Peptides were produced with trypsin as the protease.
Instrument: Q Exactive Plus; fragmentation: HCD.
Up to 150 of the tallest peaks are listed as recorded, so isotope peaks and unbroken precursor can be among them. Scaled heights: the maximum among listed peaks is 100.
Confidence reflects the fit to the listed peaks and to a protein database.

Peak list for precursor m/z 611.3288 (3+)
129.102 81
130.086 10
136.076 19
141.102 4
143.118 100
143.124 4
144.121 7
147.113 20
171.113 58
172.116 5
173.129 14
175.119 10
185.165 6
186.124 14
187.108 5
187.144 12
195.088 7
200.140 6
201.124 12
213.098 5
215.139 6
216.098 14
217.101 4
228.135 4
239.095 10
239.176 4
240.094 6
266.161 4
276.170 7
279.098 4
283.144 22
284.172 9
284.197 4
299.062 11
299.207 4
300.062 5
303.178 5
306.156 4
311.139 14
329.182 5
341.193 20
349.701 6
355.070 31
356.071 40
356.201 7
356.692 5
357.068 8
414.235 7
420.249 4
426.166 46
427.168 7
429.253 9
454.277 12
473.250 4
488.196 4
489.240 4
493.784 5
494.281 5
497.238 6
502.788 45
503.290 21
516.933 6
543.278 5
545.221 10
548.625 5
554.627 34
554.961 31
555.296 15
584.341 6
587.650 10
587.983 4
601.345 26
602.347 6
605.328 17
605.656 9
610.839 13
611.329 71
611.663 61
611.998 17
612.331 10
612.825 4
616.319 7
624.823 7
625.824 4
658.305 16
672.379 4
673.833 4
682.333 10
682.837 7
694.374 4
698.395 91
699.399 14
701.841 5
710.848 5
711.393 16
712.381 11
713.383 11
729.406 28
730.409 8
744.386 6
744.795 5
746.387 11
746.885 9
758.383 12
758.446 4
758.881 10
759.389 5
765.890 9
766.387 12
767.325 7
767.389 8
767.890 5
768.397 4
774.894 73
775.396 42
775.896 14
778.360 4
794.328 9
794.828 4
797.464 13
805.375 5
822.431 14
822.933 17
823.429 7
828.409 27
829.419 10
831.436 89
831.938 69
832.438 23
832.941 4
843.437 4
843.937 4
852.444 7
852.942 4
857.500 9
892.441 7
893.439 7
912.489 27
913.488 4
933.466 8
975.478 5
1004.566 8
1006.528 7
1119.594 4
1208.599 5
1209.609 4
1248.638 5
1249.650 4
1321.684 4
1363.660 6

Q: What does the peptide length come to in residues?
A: 16 amino acid residues.

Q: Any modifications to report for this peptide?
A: None to report.

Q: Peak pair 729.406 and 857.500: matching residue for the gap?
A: Here the gap is 128.094, a match for lysine (K) with its residue mass of 128.095.

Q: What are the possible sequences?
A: AVLGKDEDFKQFIGHK - high, 99%

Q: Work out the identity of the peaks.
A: 129.10: y1-18; 130.09: y1-17; 143.12: a2; 144.12: a2 isotope; 147.11: y1; 171.11: b2; 172.12: b2 isotope; 186.12: int GK; 195.09: int GH; 266.16: y2-18; 276.17: int FK; 284.17: y2; 284.20: b3; 299.21: int LGK; 341.19: y3; 356.69: y6-17^2; 414.24: int LGKD; 429.25: y7^2; 454.28: y4; 488.20: int KDED; 502.79: y8^2; 503.29: y8^2 isotope; 516.93: y13^3; 554.63: y14^3; 554.96: y14^3 isotope; 555.30: y14^3 2nd isotope; 584.34: b6; 587.65: y15^3; 587.98: y15^3 isotope; 601.35: y5; 602.35: y5 isotope; 605.33: precursor-18^3; 611.33: precursor^3; 611.66: precursor^3 isotope; 612.00: precursor^3 2nd isotope; 612.33: precursor^3 3rd isotope; 616.32: b11^2; 624.82: y10^2; 682.33: y11^2; 682.84: y11^2 isotope; 712.38: y6-17; 713.38: b7; 729.41: y6; 730.41: y6 isotope; 766.39: b14-17^2; 822.43: y14-18^2; 822.93: y14-18^2 isotope; 823.43: y14-18^2 2nd isotope; 828.41: b8; 829.42: b8 isotope; 831.44: y14^2; 831.94: y14^2 isotope; 832.44: y14^2 2nd isotope; 832.94: y14^2 3rd isotope; 843.44: b15^2; 843.94: b15^2 isotope; 857.50: y7; 975.48: b9; 1004.57: y8; 1119.59: y9; 1248.64: y10; 1249.65: y10 isotope; 1363.66: y11